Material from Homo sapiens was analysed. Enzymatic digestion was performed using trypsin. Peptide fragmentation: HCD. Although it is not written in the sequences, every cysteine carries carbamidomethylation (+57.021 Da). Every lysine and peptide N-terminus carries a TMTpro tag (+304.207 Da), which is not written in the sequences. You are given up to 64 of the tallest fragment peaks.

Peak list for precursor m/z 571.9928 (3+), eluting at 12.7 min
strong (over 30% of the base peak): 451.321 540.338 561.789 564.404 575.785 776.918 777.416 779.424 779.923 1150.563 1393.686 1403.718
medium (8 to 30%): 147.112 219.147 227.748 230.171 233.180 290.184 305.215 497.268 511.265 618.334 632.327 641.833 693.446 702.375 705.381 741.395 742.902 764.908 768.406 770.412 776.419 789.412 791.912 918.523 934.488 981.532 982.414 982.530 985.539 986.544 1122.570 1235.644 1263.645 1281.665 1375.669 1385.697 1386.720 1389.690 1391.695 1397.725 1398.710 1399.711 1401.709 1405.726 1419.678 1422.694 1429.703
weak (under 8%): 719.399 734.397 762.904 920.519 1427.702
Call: REESQSEIK (confidence 95%)
Formula: C60[13C]14H126N16[15N]4O25 | Theoretical neutral mass: 1712.9554 Da | Precursor error: +0.7 ppm | Bond coverage: 5 of 8 | Source protein: Liprin-alpha-1 (PPFIA1, Q13136) | Residues: 1038-1046 | Taxon: Homo sapiens | Neutral mass: 1712.957 Da | Order taken from the database: R1-E3, S4-Q5
Peak identities: {"y(1)": 451.321, "b(7)++": 575.785, "b(7)": 1150.563, "y(2)": 564.404, "b(6)++": 511.265, "b(3)-NH3": 702.375, "a(7)": 1122.570, "cleaved tag": 305.215, "b(8)": 1263.645, "y(3)": 693.446, "b(4)-NH3": 789.412, "b(5)": 934.488, "y(8)-H2O": 1235.644, "b(8)++": 632.327, "b(3)": 719.399}